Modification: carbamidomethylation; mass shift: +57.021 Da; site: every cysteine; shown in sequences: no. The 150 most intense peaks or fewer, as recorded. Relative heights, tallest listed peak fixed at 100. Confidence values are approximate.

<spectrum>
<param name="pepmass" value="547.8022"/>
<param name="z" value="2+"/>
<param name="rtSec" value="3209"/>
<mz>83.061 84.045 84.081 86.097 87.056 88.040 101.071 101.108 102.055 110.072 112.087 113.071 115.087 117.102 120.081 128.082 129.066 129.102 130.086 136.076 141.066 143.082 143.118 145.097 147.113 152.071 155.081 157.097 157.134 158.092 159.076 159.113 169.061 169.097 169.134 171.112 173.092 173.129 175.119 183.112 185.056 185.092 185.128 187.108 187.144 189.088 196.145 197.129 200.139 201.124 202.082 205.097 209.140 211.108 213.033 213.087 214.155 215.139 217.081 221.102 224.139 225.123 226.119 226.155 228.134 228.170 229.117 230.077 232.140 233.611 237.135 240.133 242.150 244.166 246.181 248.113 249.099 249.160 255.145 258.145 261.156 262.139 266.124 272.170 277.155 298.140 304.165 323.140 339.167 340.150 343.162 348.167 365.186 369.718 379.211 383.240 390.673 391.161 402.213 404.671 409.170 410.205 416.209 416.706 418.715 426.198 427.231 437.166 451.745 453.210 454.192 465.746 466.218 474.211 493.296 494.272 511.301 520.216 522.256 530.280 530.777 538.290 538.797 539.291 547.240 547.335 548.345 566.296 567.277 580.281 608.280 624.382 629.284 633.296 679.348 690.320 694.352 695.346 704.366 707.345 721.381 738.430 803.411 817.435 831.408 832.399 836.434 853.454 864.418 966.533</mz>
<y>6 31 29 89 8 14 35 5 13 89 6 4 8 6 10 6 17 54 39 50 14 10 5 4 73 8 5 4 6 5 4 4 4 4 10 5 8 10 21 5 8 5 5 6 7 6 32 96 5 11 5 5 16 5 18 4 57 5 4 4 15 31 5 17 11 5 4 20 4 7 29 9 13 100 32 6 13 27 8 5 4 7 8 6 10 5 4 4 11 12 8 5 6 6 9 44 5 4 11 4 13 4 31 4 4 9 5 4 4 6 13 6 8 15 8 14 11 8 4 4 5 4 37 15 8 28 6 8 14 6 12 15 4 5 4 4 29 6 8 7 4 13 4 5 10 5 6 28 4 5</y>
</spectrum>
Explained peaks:
147.113 → y(1) +K
246.181 → y(2) +V
383.240 → y(3) +H
511.301 → y(4) +Q
624.382 → y(5) +L
738.430 → y(6) +N
369.718 → y(6)^2
853.454 → y(7) +D
427.231 → y(7)^2
966.533 → y(8) +L
242.150 → b(2) +QL
129.102 → y(1)-H2O
130.086 → y(1)-NH3
228.170 → y(2)-H2O
494.272 → y(4)-NH3
836.434 → y(7)-NH3
418.715 → y(7)-NH3^2
224.139 → b(2)-H2O
225.123 → b(2)-NH3
339.167 → b(3)-H2O
340.150 → b(3)-NH3
453.210 → b(4)-H2O
454.192 → b(4)-NH3
566.296 → b(5)-H2O
567.277 → b(5)-NH3
694.352 → b(6)-H2O
831.408 → b(7)-H2O
832.399 → b(7)-NH3
416.209 → b(7)-H2O^2
416.706 → b(7)-NH3^2
465.746 → b(8)-H2O^2
101.071 → a(1)
214.155 → a(2)
538.797 → precursor-H2O^2
539.291 → precursor-NH3^2
200.139 → internal-NL-CO
201.124 → internal-LD-CO
202.082 → internal-DN-CO
209.140 → internal-HV-CO
228.134 → internal-NL
229.117 → internal-LD
230.077 → internal-DN
237.135 → internal-HV
266.124 → internal-QH
343.162 → internal-LDN
379.211 → internal-LQH
84.045 → Imm-Q-NH3
84.081 → Imm-K-NH3
86.097 → Imm-L/I
87.056 → Imm-N
88.040 → Imm-D
101.108 → Imm-K
110.072 → Imm-H
Plausible peptides:
1. QLDNLQHVK: 99%
Modifications: none | Formula: C47H79N15O15 | Precursor error: +1.7 ppm | Cleavages seen: 8 of 8 | From protein: Paramyosin (unc-15, P10567) | Residues: 224-232 | Protein's organism: Caenorhabditis elegans

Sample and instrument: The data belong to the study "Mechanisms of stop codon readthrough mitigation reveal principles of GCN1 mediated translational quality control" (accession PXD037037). Species listed for the study: Caenorhabditis elegans and Homo sapiens. Proteins were digested with trypsin. Precursors were fragmented using HCD; instrument: Q Exactive HF.